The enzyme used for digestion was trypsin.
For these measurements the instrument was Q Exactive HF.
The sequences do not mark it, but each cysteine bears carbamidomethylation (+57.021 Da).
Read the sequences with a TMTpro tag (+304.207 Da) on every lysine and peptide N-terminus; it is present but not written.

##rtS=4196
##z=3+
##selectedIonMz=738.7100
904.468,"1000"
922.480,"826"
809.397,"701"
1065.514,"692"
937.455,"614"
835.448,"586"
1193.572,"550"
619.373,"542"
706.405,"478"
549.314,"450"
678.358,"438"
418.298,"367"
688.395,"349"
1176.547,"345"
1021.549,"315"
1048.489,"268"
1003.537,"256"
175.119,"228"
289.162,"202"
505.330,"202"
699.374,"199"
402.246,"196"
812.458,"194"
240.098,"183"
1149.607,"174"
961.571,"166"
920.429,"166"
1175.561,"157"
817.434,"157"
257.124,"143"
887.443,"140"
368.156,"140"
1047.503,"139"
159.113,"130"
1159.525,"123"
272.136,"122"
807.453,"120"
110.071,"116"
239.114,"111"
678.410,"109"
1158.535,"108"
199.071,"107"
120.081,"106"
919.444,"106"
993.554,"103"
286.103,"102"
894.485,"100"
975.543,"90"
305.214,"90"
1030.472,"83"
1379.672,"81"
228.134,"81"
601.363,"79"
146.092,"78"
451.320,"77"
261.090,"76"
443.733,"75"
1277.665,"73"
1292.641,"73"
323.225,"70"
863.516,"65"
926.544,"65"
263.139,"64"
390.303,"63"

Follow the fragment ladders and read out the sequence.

With m/z 738.7100 and charge 3+, the precursor has a neutral mass of 2213.108 Da.

y-ion ladder, read starting at the C-terminus, from H2O plus a proton (19.018):
y1 175.119: +156.101 = R
y2 289.162: +114.043 = N
y3 402.246: +113.084 = L/I
y4 549.314: +147.068 = F
y5 678.358: +129.044 = E
y6 809.397: +131.039 = M
y7 937.455: +128.058 = Q
y8 1065.514: +128.059 = Q
y9 1193.572: +128.058 = Q
y10 1292.641: +99.069 = V
y11 1379.672: +87.031 = S
MH+ minus the last y ion: 834.44 = a gap, left open

Reading the b ions from the N-terminus, with a proton (1.007) as the start:
b1 418.298: +417.291 = L/I with the terminal +304.21
b2 505.330: +87.032 = S
b3 619.373: +114.043 = N
b4 706.405: +87.032 = S
b5 835.448: +129.043 = E
b6 922.480: +87.032 = S
b7 1021.549: +99.069 = V
b8 1149.607: +128.058 = Q
b9 1277.665: +128.058 = Q

For the matched peptide, LSNSESVQQQMEFLNR, the calculated mass is 2213.107 Da. Caveat: nothing in these steps tells L from I.

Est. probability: 0.99
Interpreted peaks:
ion	m/z
imm(F)	120.081
y1+	175.119
int. VQ	228.134
int. QQ	257.124
int. ME	261.090
y2-NH3+	272.136
y2+	289.162
whole tag	305.214
a1+	390.303
y3+	402.246
b1+	418.298
b2+	505.330
y4+	549.314
b3-H2O+	601.363
b3+	619.373
y5+	678.358
a4+	678.410
b4-H2O+	688.395
b4+	706.405
a5+	807.453
y6+	809.397
b5-H2O+	817.434
b5+	835.448
a6+	894.485
b6-H2O+	904.468
y7-H2O+	919.444
y7-NH3+	920.429
b6+	922.480
y7+	937.455
a7+	993.554
b7-H2O+	1003.537
b7+	1021.549
y8-H2O+	1047.503
y8-NH3+	1048.489
y8+	1065.514
b8+	1149.607
y9-H2O+	1175.561
y9-NH3+	1176.547
y9+	1193.572
b9+	1277.665
y10+	1292.641
y11+	1379.672